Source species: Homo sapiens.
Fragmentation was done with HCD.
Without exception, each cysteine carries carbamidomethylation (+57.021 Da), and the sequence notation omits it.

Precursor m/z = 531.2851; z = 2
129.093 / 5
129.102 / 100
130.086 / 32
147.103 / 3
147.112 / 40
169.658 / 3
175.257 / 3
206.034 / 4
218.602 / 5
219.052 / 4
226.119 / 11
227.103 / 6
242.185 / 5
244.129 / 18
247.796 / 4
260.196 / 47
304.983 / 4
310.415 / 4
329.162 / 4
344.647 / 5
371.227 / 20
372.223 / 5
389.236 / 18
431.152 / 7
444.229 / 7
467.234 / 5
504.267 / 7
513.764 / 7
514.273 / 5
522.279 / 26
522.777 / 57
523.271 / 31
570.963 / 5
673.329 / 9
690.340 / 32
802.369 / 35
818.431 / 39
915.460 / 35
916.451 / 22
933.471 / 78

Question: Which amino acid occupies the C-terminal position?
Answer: K, that is, lysine.

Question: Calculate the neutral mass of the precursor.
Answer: Computed: 1060.556 Da. Method: (m/z − 1.00728) × 2.

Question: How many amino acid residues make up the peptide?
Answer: Residues: 8.

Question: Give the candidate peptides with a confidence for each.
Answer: KDKWDELK
Reliability: very strong, 99%

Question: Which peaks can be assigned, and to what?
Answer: 147.11 (y1 +K) | 260.20 (y2 +L) | 389.24 (y3 +E) | 504.27 (y4 +D) | 690.34 (y5 +W) | 818.43 (y6 +K) | 933.47 (y7 +D) | 467.23 (y7++) | 244.13 (b2 +KD) | 372.22 (b3 +K) | 673.33 (b5 +WD) | 802.37 (b6 +E) | 915.46 (b7 +L) | 129.10 (y1-H2O) | 130.09 (y1-NH3) | 242.19 (y2-H2O) | 371.23 (y3-H2O) | 916.45 (y7-NH3) | 226.12 (b2-H2O) | 227.10 (b2-NH3) | 522.28 (p-H2O++) | 522.78 (p-NH3++) | 431.15 (int WDE)

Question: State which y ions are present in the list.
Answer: y1, y2, y3, y4, y5, y6 and y7.